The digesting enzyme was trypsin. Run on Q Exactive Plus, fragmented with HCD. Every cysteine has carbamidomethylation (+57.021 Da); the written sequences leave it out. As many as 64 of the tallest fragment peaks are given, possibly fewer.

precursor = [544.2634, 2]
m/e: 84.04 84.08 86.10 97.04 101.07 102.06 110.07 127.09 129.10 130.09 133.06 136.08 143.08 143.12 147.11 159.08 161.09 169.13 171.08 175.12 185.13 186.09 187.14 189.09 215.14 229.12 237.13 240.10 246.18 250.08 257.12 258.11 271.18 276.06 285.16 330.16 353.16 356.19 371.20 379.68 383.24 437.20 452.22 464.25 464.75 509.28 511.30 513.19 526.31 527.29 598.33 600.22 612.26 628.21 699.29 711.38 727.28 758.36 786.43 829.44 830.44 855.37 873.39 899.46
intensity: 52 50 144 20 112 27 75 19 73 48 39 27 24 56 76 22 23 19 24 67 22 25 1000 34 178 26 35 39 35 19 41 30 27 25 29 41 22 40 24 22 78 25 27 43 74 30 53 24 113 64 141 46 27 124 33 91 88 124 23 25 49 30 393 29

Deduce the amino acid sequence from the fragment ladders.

Neutral mass 1086.512 Da (precursor m/z 544.2634, 2+).

y ions in order from the C-terminus, measured from water plus a proton (19.018):
y1 147.11: +128.09 = K
y2 246.18: +99.07 = V
y3 383.24: +137.06 = H
y? 511.30: +128.06 = a mass that would fit Q, or A + G
y? 598.33: +87.03 = S
y? 758.36: +160.03 = C(+57.02)
y? 873.39: +115.03 = maybe D
From the final y ion to the whole peptide (MH+): 214.13 = a mass that would fit L/I + T

b series from the N-terminal end, starting value H+ (1.007):
b2 215.14: +214.13 = a mass that would fit L/I + T
b3 330.16: +115.02 = maybe D

What the steps support is <gap 214.13><gap 115.02>CS<gap 128.06>HVK; they leave the rest open.

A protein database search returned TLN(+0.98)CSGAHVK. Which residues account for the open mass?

TL accounts for the 214.13 gap (calc. 214.132).
N(+0.98) accounts for the 115.02 gap (calc. 115.027).
GA accounts for the 128.06 gap (calc. 128.059).
Its calculated mass is 1086.513 Da, and the precursor gives 1086.512.

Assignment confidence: 0.99
What each peak is: 147.11 is y1, 246.18 is y2, 383.24 is y3, 511.30 is y5, 598.33 is y6, 758.36 is y7, 379.68 is y7 2+, 873.39 is y8, 437.20 is y8 2+, 215.14 is b2, 330.16 is b3, 129.10 is y1-H2O, 130.09 is y1-NH3, 855.37 is y8-H2O, 187.14 is a2, 229.12 is internal LN(+0.98), 237.13 is internal HV, 276.06 is internal N(+0.98)C, 353.16 is internal SGAH, 84.08 is immonium K-NH3, 86.10 is immonium L/I, 110.07 is immonium H